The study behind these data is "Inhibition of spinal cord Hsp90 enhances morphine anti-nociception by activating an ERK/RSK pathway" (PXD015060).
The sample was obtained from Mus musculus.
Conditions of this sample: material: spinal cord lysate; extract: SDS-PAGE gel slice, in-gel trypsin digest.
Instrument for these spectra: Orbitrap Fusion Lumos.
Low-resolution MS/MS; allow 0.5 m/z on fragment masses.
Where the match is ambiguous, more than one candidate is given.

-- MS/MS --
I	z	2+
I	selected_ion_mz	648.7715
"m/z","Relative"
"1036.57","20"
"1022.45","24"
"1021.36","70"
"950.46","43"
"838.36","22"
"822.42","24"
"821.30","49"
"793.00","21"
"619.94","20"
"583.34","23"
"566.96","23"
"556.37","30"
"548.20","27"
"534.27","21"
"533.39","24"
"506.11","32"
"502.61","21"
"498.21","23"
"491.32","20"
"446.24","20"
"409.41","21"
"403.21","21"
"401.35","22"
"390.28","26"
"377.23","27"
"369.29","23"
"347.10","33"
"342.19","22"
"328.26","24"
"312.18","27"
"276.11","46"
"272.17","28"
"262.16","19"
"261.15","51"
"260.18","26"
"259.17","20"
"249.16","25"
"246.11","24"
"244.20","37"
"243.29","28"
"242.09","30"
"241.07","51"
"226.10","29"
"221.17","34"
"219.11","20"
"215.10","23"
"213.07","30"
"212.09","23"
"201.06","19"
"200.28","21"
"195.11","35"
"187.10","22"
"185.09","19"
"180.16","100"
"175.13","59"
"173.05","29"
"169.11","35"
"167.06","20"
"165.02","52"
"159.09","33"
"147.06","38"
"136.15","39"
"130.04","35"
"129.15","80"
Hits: {"M(ox)QAEWEEMAR": "99%"}
Mods: oxidation on M1
Elemental formula: C53H81N15O19S2
Calculated mass: 1295.5275 Da
Mass error: +0.8 ppm
Intensity explained: 23%
Protein's organism: Mus musculus
Stretches of unproven order: M1-Q2, W5-E6
What each peak is:
ion	m/z
imm W	159.09
y1	175.13
y2	246.11
b2	276.11
b3	347.10
y3	377.23
y4	506.11
y6	821.30
y6 13C	822.42
y7	950.46
y8	1021.36
y8 13C	1022.45